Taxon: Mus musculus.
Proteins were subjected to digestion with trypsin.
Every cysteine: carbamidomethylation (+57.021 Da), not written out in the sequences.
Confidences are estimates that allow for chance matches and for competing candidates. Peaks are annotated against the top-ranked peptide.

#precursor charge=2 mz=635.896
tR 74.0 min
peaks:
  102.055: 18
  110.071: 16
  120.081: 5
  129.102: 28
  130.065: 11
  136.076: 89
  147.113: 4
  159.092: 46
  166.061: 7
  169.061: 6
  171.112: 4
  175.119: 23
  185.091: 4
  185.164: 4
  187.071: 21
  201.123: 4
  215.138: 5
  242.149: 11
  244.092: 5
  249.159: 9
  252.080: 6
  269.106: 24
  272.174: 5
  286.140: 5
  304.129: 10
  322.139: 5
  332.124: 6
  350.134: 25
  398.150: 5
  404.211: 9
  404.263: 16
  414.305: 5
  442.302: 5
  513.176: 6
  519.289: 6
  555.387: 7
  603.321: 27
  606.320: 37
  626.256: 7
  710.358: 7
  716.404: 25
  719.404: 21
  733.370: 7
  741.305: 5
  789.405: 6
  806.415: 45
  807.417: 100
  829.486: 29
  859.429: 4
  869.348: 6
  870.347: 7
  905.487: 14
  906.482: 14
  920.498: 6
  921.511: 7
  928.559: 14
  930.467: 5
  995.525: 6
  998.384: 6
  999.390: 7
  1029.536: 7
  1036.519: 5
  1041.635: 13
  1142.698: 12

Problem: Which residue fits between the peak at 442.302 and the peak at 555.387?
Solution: The distance between the peaks is 113.085, which fits the residue mass of leucine or isoleucine (L/I), 113.084.

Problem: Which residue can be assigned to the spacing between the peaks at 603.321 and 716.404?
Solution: The gap is 113.083, which matches leucine or isoleucine (L/I), residue mass 113.084.

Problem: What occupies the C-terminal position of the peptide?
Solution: R, that is, arginine.

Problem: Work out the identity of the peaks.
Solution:
m/z 175.119: y1+
m/z 603.321: y7+
m/z 716.404: y8+
m/z 829.486: y9+
m/z 928.559: y10+
m/z 1041.635: y11+
m/z 1142.698: y12+
m/z 442.302: b4+
m/z 555.387: b5+
m/z 414.305: a4+

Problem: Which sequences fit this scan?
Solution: KTLVLIGASGVGR 99%

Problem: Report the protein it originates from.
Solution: 55 kDa erythrocyte membrane protein (Mpp1, P70290), residues 283 to 295.